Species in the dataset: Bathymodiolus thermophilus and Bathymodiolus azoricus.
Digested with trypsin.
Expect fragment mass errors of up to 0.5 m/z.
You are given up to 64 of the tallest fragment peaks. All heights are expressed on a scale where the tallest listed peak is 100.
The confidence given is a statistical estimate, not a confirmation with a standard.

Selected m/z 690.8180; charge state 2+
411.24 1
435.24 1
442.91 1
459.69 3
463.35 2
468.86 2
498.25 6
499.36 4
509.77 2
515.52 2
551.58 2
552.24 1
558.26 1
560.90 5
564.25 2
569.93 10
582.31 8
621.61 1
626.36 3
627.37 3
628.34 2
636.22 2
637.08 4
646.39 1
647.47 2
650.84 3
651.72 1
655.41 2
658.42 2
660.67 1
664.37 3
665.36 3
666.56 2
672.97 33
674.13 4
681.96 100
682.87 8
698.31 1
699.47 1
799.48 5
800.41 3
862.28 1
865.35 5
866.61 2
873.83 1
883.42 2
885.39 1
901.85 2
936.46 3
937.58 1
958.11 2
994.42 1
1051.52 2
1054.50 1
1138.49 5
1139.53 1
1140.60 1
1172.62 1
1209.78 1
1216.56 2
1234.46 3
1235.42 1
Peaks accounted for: y4 at 498.25, y5 at 627.37, y7 at 799.48, y8 at 936.46, y10 at 1138.49, y10++ at 569.93, y11++ at 626.36, b5 at 582.31, b11 at 1234.46, b6-H2O at 665.36, b8-H2O at 865.35, b11-H2O at 1216.56, prec-H2O++ at 681.96, y7 isotope at 800.41, y8 isotope at 937.58, y10 isotope at 1139.53, b11 isotope at 1235.42
Assignment: EISDHTAESTYK [0.99]
Modifications: none
Elemental formula: C58H89N15O24
Calculated mass: 1379.6205 Da
Mass error: +0.7 ppm
Intensity explained: 57%
Bonds covered: 7 of 11
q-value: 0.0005
Order not fixed by the main ion series: S3-D4, T6-A7, S9-Y11